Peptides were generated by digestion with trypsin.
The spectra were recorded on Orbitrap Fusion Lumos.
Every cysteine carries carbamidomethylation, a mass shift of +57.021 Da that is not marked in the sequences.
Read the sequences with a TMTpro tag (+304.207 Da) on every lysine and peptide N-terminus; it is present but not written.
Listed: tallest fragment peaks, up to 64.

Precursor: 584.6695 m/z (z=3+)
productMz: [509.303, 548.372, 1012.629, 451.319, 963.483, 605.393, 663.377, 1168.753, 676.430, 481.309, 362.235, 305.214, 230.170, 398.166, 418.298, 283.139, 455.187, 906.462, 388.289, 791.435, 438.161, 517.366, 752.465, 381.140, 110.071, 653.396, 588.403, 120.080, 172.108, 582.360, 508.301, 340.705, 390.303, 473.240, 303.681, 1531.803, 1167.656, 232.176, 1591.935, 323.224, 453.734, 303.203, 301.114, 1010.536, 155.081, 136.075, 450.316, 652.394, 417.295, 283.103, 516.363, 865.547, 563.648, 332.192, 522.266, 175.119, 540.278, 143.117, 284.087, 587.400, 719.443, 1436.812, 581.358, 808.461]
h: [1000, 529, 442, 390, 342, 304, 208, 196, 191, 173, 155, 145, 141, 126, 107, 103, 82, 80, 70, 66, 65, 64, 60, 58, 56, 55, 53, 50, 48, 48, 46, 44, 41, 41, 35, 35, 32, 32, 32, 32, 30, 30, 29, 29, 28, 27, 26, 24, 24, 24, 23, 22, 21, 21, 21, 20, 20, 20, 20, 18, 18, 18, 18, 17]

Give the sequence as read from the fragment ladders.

Precursor at m/z 584.6695 and 3+, hence neutral mass 1750.987 Da.

y series, C-terminal end first, starting from the mass of water plus a proton (19.018):
y1 451.319: +432.301 = K(+304.21)
y2 548.372: +97.053 = P
y3 605.393: +57.021 = G
y4 676.430: +71.037 = A
Remaining mass between the last y ion and MH+: 1075.56 = a gap of unknown composition

b-ion series, N-terminus onward, starting at 1.007 (a proton):
b1 362.235: +361.228 = G with the terminal +304.21
b2 509.303: +147.068 = F
b4 663.377: +154.074 = perhaps G + P (order unknown)
b5 791.435: +128.058 = Q
b6 906.462: +115.027 = D
b7 963.483: +57.021 = G

b 963.483 plus y 676.430 differs from the neutral mass plus two protons by 113.09 = L/I

The steps fix GF[154.074 Da]QDGLAGPK, where a mass stands for residues that they leave open. Leu and Ile weigh the same, so both are written L.

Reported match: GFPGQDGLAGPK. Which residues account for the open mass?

154.074 Da is PG, whose residues add up to 154.074.
Calculated mass 1750.986 Da; observed 1750.987 Da.

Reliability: 99%
Fragment ions: 451.319 -> y1, 548.372 -> y2, 605.393 -> y3, 303.203 -> y3(2+), 676.430 -> y4, 362.235 -> b1, 509.303 -> b2, 663.377 -> b4, 791.435 -> b5, 906.462 -> b6, 963.483 -> b7, 481.309 -> a2, 155.081 -> internal-PG, 283.139 -> internal-PGQ, 301.114 -> internal-GQD, 398.166 -> internal-PGQD, 455.187 -> internal-PGQDG, 120.080 -> Imm-F, 305.214 -> cleaved tag